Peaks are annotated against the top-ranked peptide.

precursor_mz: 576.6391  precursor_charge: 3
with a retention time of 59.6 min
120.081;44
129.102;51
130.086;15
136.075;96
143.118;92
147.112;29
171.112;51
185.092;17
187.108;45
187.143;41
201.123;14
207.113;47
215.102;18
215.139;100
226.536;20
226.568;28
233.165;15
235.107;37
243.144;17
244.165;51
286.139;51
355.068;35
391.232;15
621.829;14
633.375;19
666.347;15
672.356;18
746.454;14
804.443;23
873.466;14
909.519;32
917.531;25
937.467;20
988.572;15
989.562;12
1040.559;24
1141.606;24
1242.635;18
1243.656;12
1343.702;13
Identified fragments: 147.112 [y1 +K], 244.165 [y2 +P], 391.232 [y3 +F], 633.375 [y5 +NK], 746.454 [y6 +I], 909.519 [y7 +Y], 1040.559 [y8 +M], 1141.606 [y9 +T], 621.829 [y10^2 +T], 1343.702 [y11 +T], 672.356 [y11^2], 171.112 [b2 +VA], 286.139 [b3 +D], 129.102 [y1-18], 130.086 [y1-17], 143.118 [a2], 187.108 [int. DV-28], 201.123 [int. VT], 215.102 [int. DV], 243.144 [int. NK], 120.081 [imm(F)], 136.075 [imm(Y)]
ID: VADVTTTMYINKFPK
Estimated probability: 99%
Modified residues: none
Formula: C79H126N18O23S
Precursor mass error: -0.5 ppm
Cleavages seen: 12 of 14
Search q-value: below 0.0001
From protein: Uncharacterized protein (Ferpe_0954, H9UC21)
Residues whose order the peaks leave open: V1-A2, N11-K12

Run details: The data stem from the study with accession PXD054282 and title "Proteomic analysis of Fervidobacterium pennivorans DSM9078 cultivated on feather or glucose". The specimen is from Fervidobacterium pennivorans DSM 9078. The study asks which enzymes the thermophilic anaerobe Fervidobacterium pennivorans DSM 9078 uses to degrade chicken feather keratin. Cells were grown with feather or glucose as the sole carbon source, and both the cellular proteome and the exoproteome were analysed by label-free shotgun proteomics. Digest: trypsin. Acquisition was done on Orbitrap Exploris 480.